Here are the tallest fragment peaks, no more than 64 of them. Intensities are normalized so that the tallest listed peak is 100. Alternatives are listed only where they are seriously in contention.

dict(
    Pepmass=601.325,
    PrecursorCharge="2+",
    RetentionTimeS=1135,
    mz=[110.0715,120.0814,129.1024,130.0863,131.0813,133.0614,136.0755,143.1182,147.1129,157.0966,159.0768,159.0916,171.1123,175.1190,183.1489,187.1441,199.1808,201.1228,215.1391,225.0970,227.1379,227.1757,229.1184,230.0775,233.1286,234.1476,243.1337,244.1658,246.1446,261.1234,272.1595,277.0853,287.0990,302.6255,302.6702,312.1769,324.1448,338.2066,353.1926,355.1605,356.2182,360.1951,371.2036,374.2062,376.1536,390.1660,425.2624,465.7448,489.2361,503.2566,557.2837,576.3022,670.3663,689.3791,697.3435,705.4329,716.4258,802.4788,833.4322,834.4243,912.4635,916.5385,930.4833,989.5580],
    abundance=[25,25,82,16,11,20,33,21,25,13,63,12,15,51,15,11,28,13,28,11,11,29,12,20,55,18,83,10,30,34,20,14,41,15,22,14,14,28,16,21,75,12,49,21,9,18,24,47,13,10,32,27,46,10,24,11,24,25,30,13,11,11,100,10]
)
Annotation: 110.0715 (H immonium) | 129.1024 (y1-H2O) | 130.0863 (y1-NH3) | 131.0813 (a2) | 136.0755 (Y immonium) | 147.1129 (y1) | 159.0768 (b2) | 159.0916 (W immonium) | 234.1476 (y2) | 244.1658 (a3) | 272.1595 (b3) | 353.1926 (y3-H2O) | 371.2036 (y3) | 374.2062 (int LPY) | 465.7448 (y7++) | 557.2837 (y4) | 670.3663 (y5) | 697.3435 (int PYLWH) | 833.4322 (y6) | 912.4635 (y7-H2O) | 930.4833 (y7)
Best candidate: TGLPYLWHSK
Match confidence: likely
Other possibilities: TGLPYIWHSK (unlikely)
The I/L forms fit the peaks equally well.
Neutral mass: 1200.635 Da

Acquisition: The sample originates from Brachypodium distachyon. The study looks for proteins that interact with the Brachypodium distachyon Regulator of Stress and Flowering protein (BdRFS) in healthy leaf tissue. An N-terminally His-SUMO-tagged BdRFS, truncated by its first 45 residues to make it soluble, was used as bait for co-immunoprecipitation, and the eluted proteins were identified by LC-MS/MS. Sample details: material: leaf; health: healthy; extract: co-immunoprecipitation eluate, in-gel trypsin digest. The protease here was trypsin. MS/MS on Q Exactive HF, fragmentation by HCD.